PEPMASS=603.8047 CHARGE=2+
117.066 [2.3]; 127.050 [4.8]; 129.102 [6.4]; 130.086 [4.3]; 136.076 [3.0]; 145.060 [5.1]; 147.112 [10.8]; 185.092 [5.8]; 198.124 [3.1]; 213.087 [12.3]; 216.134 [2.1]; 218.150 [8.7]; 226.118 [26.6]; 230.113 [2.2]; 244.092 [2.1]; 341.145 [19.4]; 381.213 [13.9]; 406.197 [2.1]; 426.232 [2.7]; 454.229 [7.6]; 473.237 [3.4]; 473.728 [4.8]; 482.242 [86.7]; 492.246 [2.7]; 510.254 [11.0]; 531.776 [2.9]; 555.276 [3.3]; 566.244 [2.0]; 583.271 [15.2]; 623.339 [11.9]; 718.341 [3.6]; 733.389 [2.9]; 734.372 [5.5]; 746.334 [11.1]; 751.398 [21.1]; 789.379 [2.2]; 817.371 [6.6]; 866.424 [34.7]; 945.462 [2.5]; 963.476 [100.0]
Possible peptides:
1. GSVPDQLEYAK [0.99]
PTMs: none | Formula: C53H83N13O19 | Monoisotopic mass: 1205.5928 Da | Error: +1.7 ppm | Share of listed intensity explained: 95% | Cleavages seen: 9 of 10 | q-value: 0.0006 | Order not fixed by the main ion series: G1-S2
Fragment annotation:
117.066,a2
127.050,b2-H2O
129.102,y1-H2O
130.086,y1-NH3
136.076,Imm-Y
145.060,b2
147.112,y1
185.092,int PD-CO
213.087,int PD
216.134,a3
218.150,y2
226.118,b3-H2O
244.092,int DQ
341.145,int PDQ
381.213,y3
406.197,int LEY
454.229,int PDQL
473.237,y8-H2O^2
473.728,y8-NH3^2
482.242,y8^2
492.246,y4-H2O
510.254,y4
531.776,y9^2
583.271,int PDQLE
623.339,y5
733.389,y6-H2O
734.372,y6-NH3
746.334,int PDQLEY
751.398,y6
866.424,y7
945.462,y8-H2O
963.476,y8

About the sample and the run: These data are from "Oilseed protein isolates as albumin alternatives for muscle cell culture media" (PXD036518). Experimental condition: organism: Brassica napus; material: rapeseed protein isolate; extract: alkaline extraction, acid precipitation, soluble at pH 7.2, ultrafiltration 3 kDa. The proteins were cleaved with trypsin. The measurements used Orbitrap Exploris 480 as the mass spectrometer and HCD for fragmentation.